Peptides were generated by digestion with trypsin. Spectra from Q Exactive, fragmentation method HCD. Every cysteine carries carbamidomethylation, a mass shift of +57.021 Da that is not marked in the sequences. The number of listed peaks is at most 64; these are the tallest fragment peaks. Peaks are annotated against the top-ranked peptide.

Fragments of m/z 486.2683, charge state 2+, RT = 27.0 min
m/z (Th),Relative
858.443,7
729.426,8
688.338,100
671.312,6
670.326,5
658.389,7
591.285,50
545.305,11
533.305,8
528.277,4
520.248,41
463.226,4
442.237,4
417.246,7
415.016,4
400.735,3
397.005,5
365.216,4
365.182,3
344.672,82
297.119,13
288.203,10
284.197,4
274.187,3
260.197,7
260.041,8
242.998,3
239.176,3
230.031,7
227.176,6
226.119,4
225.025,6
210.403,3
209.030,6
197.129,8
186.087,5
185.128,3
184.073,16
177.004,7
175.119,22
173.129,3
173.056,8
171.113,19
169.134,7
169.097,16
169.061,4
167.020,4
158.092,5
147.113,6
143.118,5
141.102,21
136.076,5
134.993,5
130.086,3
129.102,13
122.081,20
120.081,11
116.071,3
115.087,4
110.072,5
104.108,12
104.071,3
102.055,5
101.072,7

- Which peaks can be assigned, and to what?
    175.119 y1+ +R
  463.226 y4+ +NSS
  520.248 y5+ +G
  591.285 y6+ +A
  688.338 y7+ +P
  344.672 y7++
  858.443 y9+ +GL
  171.113 b2+ +LG
  284.197 b3+ +L
  158.092 y1-NH3+
  670.326 y7-H2O+
  671.312 y7-NH3+
  143.118 a2+
  141.102 int. PA-CO
  169.097 int. PA
  226.119 int. PAG

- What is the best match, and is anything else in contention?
  1. LGLPAGNSSR 0.99

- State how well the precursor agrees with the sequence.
  From the calculated m/z, 486.2671, an error of +2.5 ppm follows.

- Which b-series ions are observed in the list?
  b2 and b3.

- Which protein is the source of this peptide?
  Hemerythrin domain-containing protein (A0A1I8J8A8), residues 45 to 54; number of other genes with the same peptide: 4.